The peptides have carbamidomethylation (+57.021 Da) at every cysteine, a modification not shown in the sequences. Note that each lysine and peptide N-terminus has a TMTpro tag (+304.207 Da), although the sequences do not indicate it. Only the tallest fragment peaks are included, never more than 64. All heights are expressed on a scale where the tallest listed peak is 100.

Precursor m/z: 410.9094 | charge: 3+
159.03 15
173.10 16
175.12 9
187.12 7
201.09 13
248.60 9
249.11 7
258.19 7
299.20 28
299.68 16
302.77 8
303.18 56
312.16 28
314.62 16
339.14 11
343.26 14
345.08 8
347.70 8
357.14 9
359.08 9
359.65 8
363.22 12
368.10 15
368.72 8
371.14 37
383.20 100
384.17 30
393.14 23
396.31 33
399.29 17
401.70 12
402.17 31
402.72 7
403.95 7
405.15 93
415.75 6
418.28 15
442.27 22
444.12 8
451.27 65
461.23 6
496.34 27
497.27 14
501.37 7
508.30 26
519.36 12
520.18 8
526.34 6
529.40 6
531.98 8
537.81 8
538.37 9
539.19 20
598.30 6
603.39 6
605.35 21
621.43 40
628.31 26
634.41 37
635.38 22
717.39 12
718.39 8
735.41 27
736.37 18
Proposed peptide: LTDTLAHR
Match confidence: 99%
Runners-up: nothing close
Mods: only the fixed ones | Elemental formula: C47[13C]7H92N14[15N]2O16 | Calculated monoisotopic mass: 1229.7053 Da | Error: +0.9 ppm | Intensity explained: 42% | Cleavages seen: 7 of 7 | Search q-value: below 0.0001 | From protein: asparagine synthase (glutamine-hydrolyzing) (KY5_0162c, A0A291Q0G2) | Position in protein: 20-27 | Taxon: Streptomyces formicae | Observed mass: 1229.706 Da | Stretches of unproven order: none
Labelled peaks: y1 (175.12) | y2 (312.16) | y3 (383.20) | y4 (496.34) | y4++ (248.60) | y5++ (299.20) | y6++ (357.14) | b1 (418.28) | b2 (519.36) | b3 (634.41) | b4 (735.41) | b2-H2O (501.37) | b4-H2O (717.39) | b5-H2O++ (415.75) | b6-H2O++ (451.27) | precursor-H2O+++ (405.15) | y3 isotope (384.17)

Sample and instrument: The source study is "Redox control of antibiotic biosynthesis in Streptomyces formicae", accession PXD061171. Species: Streptomyces formicae. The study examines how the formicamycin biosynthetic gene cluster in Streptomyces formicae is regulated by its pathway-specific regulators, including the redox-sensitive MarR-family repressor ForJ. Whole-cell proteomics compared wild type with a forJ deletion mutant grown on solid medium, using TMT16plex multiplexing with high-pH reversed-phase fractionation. The peptides result from digestion with trypsin. The instrument was Orbitrap Eclipse, and the fragmentation method was CID. Fragments were measured at unit resolution, so match them within 0.5 m/z.